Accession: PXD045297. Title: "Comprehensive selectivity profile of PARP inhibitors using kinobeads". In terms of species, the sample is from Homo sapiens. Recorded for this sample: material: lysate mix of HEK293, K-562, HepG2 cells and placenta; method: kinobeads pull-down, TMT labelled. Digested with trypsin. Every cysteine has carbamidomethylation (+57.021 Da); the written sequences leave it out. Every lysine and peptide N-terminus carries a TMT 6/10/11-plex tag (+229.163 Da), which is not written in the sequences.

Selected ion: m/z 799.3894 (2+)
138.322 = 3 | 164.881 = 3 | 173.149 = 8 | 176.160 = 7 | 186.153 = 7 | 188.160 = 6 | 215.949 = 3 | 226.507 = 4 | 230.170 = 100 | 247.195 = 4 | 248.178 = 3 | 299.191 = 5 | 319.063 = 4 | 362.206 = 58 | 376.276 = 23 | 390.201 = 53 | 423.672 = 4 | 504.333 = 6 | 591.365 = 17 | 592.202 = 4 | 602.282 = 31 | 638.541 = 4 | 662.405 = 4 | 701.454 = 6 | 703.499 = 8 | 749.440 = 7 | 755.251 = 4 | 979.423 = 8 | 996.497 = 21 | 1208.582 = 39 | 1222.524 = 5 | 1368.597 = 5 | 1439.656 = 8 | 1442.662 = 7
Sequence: CPDCSSASQK (99%)
PTMs: only the fixed ones
Chemical formula: C58[13C]8H110N16[15N]2O23S2
Precursor mass error: +0.0 ppm
Share of listed intensity explained: 75%
Source protein: Serine/threonine-protein kinase 33 (STK33, Q9BYT3)
Protein's organism: Homo sapiens
Precursor neutral mass: 1596.764 Da
Order not shown by the fragments: P2-D3, C4-S5
Interpreted peaks: [(230.170, "cleaved tag"), (362.206, "a1"), (390.201, "b1"), (1208.582, "y9"), (602.282, "b3"), (376.276, "y1"), (996.497, "y7"), (591.365, "y3"), (749.440, "y5"), (504.333, "y2"), (662.405, "y4")]